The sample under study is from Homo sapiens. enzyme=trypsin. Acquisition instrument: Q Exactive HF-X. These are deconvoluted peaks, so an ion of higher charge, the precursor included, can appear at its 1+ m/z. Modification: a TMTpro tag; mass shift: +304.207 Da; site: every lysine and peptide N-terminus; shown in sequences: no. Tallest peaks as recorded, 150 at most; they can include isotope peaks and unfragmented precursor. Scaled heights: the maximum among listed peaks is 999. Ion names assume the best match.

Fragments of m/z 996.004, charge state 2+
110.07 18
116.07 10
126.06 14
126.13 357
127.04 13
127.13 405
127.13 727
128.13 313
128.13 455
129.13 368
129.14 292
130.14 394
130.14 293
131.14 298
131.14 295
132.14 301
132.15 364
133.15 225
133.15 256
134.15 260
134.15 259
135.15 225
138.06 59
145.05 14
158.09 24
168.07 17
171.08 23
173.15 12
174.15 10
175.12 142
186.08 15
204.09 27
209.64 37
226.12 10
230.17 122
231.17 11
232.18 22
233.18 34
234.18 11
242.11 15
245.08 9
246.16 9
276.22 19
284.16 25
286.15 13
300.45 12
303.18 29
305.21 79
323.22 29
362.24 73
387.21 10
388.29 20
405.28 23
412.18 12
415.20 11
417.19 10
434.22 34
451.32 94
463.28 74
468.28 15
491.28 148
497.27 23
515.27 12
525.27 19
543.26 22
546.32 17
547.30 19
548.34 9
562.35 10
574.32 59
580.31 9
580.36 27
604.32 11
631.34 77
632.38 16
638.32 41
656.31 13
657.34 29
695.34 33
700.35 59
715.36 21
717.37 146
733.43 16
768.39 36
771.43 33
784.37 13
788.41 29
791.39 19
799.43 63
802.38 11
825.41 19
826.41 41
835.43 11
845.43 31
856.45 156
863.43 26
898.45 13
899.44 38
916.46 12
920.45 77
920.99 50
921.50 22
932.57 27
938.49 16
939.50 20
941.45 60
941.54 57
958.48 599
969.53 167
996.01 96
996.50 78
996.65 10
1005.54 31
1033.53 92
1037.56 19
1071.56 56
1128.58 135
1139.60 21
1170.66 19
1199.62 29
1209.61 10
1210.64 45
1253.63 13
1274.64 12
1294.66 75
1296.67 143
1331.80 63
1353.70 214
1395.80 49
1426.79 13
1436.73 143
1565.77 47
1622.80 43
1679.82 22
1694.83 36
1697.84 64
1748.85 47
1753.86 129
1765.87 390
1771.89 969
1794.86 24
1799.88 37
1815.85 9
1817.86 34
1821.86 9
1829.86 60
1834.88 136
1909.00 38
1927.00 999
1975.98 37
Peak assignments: reporter at 127.13 | y10 at 958.48 | reporter at 128.13 | reporter at 127.13 | reporter at 130.14 | reporter at 129.13 | reporter at 132.15 | reporter at 126.13 | reporter at 128.13 | reporter at 132.14 | reporter at 131.14 | reporter at 131.14 | reporter at 130.14 | reporter at 129.14 | reporter at 134.15 | reporter at 134.15 | reporter at 133.15 | reporter at 133.15 | reporter at 135.15 | y15 at 1353.70 | b8-CH4SO at 969.53 | b7-CH4SO at 856.45 | b2 at 491.28 | y7 at 717.37 | y14 at 1296.67 | y16-CH4SO at 1436.73 | y1 at 175.12 | y12 at 1128.58 | precursor++ at 996.01 | b8 at 1033.53 | tag ion at 305.21 | precursor++ M+1 at 996.50 | b7 at 920.45 | b4-CH4SO at 631.34 | a2 at 463.28 | b1 at 362.24 | b6-CH4SO at 799.43 | y10-NH3 at 941.45 | y7-NH3 at 700.35 | b3-CH4SO at 574.32 | y11 at 1071.56 | y17-CH4SO at 1565.77 | b11-CH4SO at 1210.64 | b3 at 638.32 | y4 at 434.22 | b4 at 695.34 | a8 at 1005.54 | y9 at 845.43 | y3 at 303.18 | y8 at 788.41 | y13 at 1199.62 | b6 at 863.43 | int(GIP(ox)) at 284.16 | y1-NH3 at 158.09 | int(P(ox)GLMGA) at 543.26 | b10-CH4SO at 1139.60 | y5 at 547.30 | int(P(ox)GAP(ox)GL) at 525.27 | int(P(ox)GA) at 242.11 | y3-NH3 at 286.15 | int(P(ox)GAP(ox)G) at 412.18 | b11 at 1274.64 | a6 at 835.43 | int(P(ox)GLM) at 415.20 | y6 at 604.32 | y4-NH3 at 417.19 | int(GPA) at 226.12 | y2 at 246.16
Suggested sequence: GEM(ox)GPAGIP(ox)GAP(ox)GLMGAR, 75%
Observed mass: 1989.993 Da